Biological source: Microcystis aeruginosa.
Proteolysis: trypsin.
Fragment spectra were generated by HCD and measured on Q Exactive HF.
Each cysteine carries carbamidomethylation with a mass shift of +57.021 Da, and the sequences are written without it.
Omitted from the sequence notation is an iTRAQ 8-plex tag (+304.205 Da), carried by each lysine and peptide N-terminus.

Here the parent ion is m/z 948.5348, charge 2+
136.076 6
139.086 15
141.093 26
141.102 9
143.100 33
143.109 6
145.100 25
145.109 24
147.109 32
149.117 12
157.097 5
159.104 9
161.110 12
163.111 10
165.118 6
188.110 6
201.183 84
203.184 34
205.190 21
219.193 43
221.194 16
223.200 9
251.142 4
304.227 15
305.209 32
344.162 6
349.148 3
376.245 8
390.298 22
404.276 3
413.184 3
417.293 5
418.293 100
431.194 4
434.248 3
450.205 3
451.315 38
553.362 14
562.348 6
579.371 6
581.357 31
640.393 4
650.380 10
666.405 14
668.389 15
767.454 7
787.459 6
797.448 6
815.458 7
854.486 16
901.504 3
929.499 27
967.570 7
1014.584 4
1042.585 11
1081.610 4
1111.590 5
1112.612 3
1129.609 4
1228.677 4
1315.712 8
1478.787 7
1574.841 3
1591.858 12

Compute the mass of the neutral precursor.
1895.055 Da = 2 × (m/z − 1.00728).

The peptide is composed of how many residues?
Length: 11 residues.

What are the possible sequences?
LYSFNLSTSQK 0.99

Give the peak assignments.
imm Y = 136.08; whole tag = 305.21; int. SFN = 349.15; a1 = 390.30; b1 = 418.29; y1 = 451.32; a2 = 553.36; y2-NH3 = 562.35; y2 = 579.37; b2 = 581.36; a3 = 640.39; b3-H2O = 650.38; y3 = 666.41; b3 = 668.39; y4 = 767.45; a4 = 787.46; b4-H2O = 797.45; b4 = 815.46; y5 = 854.49; a5 = 901.50; b5 = 929.50; y6 = 967.57; a6 = 1014.58; b6 = 1042.59; y7 = 1081.61; b7 = 1129.61; y8 = 1228.68; y9 = 1315.71; y10 = 1478.79

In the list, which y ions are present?
y1, y2, y3, y4, y5, y6, y7, y8, y9 and y10.

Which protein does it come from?
Photosystem II oxygen-evolving complex 23K protein (psbP, B0JH96), residues 153 to 163.

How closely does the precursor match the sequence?
The calculated m/z is 948.5380, so the error is -3.3 ppm.

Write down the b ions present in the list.
b1, b2, b3, b4, b5, b6 and b7.